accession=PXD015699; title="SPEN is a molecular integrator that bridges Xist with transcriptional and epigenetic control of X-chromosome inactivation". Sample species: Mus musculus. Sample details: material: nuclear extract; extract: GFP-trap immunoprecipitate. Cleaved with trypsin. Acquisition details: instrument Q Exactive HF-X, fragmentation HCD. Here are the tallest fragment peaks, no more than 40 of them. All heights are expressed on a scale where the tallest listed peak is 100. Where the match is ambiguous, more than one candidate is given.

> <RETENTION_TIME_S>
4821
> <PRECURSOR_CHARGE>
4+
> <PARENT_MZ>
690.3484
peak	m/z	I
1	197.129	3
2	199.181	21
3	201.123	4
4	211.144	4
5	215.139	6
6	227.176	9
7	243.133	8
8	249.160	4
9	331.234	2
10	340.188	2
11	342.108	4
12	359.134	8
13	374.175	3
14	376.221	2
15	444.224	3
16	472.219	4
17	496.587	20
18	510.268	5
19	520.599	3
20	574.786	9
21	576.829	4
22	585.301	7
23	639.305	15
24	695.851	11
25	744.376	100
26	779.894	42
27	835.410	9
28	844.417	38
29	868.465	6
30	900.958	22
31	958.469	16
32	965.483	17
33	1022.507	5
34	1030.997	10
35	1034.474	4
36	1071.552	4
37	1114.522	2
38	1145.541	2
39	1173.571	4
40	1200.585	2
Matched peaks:
* 510.268 = y8(2+)
* 574.786 = y9(2+) +E
* 639.305 = y10(2+) +E
* 695.851 = y11(2+) +L
* 744.376 = y12(2+) +P
* 496.587 = y12(3+)
* 779.894 = y13(2+) +A
* 844.417 = y14(2+) +E
* 900.958 = y15(2+) +L
* 965.483 = y16(2+) +E
* 1030.997 = y17(2+) +M
* 1173.571 = y20(2+) +GDI
* 227.176 = b2 +LL
* 585.301 = b5 +WGD
* 958.469 = b8 +IME
* 1071.552 = b9 +L
* 835.410 = y14-H2O(2+)
* 199.181 = a2
* 211.144 = internal PL
* 215.139 = internal EL-CO
* 243.133 = internal EL
* 340.188 = internal PLE
* 359.134 = internal WGD
* 374.175 = internal IME
* 472.219 = internal LWGD
Hits:
1. LLWGDIMELEAPLEESESQRKER	confident
PTMs: none; Formula: C119H192N32O41S; Protein: ATP-dependent RNA helicase DDX50 (Ddx50, Q99MJ9); Location: 5-27; Residues the ladder does not order: G4-D5, S16-R23